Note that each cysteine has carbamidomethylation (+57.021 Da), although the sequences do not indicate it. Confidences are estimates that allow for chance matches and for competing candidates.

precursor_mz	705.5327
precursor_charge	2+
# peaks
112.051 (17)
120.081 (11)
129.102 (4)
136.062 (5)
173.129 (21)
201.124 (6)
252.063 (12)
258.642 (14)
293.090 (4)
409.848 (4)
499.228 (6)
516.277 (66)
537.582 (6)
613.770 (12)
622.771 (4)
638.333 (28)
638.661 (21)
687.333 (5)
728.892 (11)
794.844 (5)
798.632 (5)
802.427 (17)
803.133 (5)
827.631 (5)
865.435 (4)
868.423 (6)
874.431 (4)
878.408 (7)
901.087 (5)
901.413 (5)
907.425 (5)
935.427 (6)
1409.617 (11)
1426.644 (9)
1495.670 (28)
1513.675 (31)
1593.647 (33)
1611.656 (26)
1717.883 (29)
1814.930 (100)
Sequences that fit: no peptide assigned
Precursor neutral mass: 1409.051 Da

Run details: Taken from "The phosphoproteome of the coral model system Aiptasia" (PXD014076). The specimen is from Exaiptasia diaphana. Sample conditions: material: whole anemones; extract: TiO2 phosphopeptide enrichment after high pH fractionation. Proteins were proteolysed with trypsin. Note that fragments of known charge are reported as if singly charged.